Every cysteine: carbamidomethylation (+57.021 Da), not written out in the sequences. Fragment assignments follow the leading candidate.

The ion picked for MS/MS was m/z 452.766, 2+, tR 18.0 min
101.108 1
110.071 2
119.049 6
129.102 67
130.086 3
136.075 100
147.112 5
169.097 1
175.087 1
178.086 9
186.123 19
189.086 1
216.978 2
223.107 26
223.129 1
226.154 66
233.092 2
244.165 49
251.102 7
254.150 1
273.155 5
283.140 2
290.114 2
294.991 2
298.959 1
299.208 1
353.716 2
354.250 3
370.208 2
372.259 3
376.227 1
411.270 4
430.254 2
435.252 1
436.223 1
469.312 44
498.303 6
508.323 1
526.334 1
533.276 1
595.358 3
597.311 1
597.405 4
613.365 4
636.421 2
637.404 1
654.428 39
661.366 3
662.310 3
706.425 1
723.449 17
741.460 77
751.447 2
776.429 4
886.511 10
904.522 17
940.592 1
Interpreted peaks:
ion	m/z
imm K	101.108
y1-H2O	129.102
y1-NH3	130.086
imm Y	136.075
y1	147.112
int. GK	186.123
a2	223.107
y2-H2O	226.154
b2-H2O	233.092
y2	244.165
b2	251.102
int. SGK	273.155
b3-H2O	290.114
y5^2	299.208
y3-H2O	354.250
int. SGKP	370.208
y3	372.259
int. GKPK	411.270
b4	436.223
y4	469.312
b5	533.276
y5	597.405
y6-NH3	637.404
y6	654.428
b6	661.366
y7-H2O	723.449
y7	741.460
parent	904.522
Top hit: YSGKPKPK (99%)
Modifications: none; Molecular formula: C42H69N11O11; Calculated monoisotopic mass: 903.5178 Da; Share of listed intensity explained: 88%; Cleavages seen: 7 of 7; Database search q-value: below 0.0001; Protein match: Titin (Ttn, A2ASS6); Residues: 18631-18638; Order not fixed by the main ion series: none

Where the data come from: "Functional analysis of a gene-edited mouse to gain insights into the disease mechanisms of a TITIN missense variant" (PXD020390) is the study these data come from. Species sampled: Mus musculus. Heart proteins fractionated into myofilament and cytoplasmic fractions; digestion on S-Trap 96-well plates following the manufacturer's protocol; LC-MS/MS on a Q Exactive. Sample details: material: heart. The digesting enzyme was trypsin. Data were collected on Q Exactive.